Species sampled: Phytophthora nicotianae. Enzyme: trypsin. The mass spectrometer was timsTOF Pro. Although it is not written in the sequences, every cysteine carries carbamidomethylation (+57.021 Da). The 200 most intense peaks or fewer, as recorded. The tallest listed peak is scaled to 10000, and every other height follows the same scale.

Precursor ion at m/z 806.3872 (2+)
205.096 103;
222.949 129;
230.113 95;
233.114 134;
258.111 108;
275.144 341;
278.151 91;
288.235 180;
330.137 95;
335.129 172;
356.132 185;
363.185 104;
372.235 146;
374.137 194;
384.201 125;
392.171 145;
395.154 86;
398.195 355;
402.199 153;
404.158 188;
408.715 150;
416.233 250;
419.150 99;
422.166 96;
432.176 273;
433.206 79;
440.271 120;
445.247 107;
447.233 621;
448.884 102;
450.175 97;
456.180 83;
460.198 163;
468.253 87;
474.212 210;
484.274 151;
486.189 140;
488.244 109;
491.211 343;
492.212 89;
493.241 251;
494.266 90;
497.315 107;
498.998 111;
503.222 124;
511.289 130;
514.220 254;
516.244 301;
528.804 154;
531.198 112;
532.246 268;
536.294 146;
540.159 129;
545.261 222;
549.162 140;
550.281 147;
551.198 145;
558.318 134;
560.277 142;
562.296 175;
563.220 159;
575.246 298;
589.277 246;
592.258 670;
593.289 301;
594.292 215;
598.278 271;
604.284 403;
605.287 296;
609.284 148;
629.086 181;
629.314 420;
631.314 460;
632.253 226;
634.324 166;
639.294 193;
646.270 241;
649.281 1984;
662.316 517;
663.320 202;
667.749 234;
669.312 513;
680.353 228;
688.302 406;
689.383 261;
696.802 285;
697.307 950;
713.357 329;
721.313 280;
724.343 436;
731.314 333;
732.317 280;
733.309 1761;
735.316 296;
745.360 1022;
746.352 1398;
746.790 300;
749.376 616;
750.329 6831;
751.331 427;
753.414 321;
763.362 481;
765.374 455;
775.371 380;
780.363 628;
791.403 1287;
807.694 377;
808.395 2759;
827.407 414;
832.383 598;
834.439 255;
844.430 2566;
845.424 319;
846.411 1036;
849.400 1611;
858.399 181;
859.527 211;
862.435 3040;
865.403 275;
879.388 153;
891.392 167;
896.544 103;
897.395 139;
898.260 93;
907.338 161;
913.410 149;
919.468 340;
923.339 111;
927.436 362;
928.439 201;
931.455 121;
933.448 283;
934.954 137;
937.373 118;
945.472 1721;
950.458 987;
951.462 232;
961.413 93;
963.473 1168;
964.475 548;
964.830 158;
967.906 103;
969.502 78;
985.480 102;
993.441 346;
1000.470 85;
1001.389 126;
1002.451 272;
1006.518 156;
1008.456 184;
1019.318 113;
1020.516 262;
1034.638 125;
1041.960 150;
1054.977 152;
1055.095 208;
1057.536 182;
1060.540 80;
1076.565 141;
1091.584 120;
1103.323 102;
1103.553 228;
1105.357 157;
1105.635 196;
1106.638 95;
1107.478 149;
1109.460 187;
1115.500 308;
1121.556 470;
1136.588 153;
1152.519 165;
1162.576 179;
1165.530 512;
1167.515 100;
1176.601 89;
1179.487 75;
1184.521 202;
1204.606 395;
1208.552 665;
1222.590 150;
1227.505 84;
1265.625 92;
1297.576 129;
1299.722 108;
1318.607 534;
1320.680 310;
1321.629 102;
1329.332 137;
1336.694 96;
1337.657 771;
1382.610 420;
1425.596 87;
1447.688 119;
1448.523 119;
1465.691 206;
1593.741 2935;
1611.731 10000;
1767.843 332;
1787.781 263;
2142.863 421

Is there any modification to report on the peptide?
No, none.

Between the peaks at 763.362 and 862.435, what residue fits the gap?
Gap 99.073: valine (V), residue mass 99.068.

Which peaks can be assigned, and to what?
y4 at 491.21 | y5 +T at 592.26 | y6 +G at 649.28 | y7 +T at 750.33 | y8 +V at 849.40 | y9 +T at 950.46 | y11 +SQ at 1165.53 | b2 +FG at 205.10 | b4 +LE at 447.23 | b6 +SQ at 662.32 | b7 +T at 763.36 | b8 +V at 862.44 | b9 +T at 963.47 | b10 +G at 1020.52 | b11 +T at 1121.56 | b12 +T at 1222.59 | b14 +DQ at 1465.69 | y2-NH3 at 258.11 | y6-NH3 at 632.25 | y7-NH3 at 733.31 | y8-NH3 at 832.38 | b5-H2O at 516.24 | b7-H2O at 745.36 | b7-NH3 at 746.35 | b8-H2O at 844.43 | b9-H2O at 945.47 | b11-H2O at 1103.55 | b12-H2O at 1204.61 | b14-H2O at 1447.69 | a6 at 634.32 | a8 at 834.44 | y4 M+1 at 492.21 | b6 M+1 at 663.32 | y7 M+1 at 751.33 | y9 M+1 at 951.46 | b9 M+1 at 964.48

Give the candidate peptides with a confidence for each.
FGLESQTVTGTTDQQ
Confidence: 99%
Other candidates: nothing close

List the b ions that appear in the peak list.
b2, b4, b6, b7, b8, b9, b10, b11, b12 and b14.

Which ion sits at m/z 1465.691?
m/z 1465.691 is identified as b14, representing the first 14 residues (FGLESQTVTGTTDQ), charge 1+.

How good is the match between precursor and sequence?
Against the calculated m/z of 806.3785, the error is +10.8 ppm.

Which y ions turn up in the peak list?
y4, y5, y6, y7, y8, y9 and y11.